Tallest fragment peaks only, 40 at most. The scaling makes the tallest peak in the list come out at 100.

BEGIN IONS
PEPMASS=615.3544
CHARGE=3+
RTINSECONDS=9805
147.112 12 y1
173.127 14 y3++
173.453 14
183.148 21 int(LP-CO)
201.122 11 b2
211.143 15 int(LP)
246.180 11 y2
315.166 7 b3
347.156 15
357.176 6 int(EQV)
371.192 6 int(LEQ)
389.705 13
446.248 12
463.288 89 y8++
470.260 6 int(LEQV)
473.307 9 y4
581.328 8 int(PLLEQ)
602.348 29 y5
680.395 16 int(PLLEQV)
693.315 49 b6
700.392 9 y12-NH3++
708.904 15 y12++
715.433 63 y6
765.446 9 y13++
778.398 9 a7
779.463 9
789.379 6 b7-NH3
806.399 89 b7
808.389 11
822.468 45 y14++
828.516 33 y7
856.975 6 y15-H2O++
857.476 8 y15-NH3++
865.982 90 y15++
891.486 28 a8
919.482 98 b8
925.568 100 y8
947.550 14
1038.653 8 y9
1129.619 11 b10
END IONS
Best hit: ISNIQDLLPLLEQVVK, carrying a sodium ion in place of a proton (+21.982 Da) at an undetermined site (prob. 90%)
Observed mass: 1843.041 Da

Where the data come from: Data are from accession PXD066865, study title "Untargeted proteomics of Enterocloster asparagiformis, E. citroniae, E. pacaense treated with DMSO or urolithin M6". Study of urolithin metabolism by gut Enterocloster species. Cultures of E. asparagiformis, E. citroniae and E. pacaense were treated with urolithin M6 or DMSO vehicle, and untargeted proteomics was used to find proteins induced by the urolithin, leading to a 10-hydroxy urolithin dehydroxylase operon (uxd). The sample: material: cell lysate; treatment: vehicle (DMSO); time: 4 h. The digest was prepared with trypsin. Which instrument? Orbitrap Fusion.